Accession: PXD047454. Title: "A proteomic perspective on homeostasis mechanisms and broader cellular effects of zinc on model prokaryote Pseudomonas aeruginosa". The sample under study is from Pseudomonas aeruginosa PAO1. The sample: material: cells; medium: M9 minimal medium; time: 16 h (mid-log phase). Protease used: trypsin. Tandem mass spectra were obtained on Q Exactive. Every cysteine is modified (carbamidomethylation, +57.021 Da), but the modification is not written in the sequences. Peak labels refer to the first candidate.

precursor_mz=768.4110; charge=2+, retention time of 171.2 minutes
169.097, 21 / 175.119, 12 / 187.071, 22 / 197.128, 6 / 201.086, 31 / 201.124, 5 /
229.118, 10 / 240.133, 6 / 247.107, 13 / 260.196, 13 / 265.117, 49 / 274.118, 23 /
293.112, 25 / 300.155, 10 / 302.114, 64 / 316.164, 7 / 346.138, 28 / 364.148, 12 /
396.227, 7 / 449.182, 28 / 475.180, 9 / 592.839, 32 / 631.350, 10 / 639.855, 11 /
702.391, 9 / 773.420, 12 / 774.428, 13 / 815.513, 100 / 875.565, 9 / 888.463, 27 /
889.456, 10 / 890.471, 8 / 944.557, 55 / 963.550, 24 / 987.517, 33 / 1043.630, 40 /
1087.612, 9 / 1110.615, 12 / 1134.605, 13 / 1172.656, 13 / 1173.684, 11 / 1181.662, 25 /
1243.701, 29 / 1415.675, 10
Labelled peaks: 175.119 (y1) | 197.128 (PV internal) | 201.086 (AE internal) | 201.124 (EV-CO internal) | 229.118 (EV internal) | 265.117 (a2) | 293.112 (b2) | 300.155 (AEV internal) | 346.138 (b3-H2O) | 364.148 (b3) | 475.180 (b4-H2O) | 815.513 (y7) | 944.557 (y8) | 1043.630 (y9) | 1172.656 (y10) | 1243.701 (y11)
Leading candidate: EYAEVEPVILAFR
Probability: 99%
Modified residues: none
Molecular formula: C72H110N16O21
Share of listed intensity explained: 47%
Bonds covered: 6 of 12
Species: Pseudomonas aeruginosa
Observed mass: 1534.807 Da
Stretches of unproven order: E1-Y2, P7-F12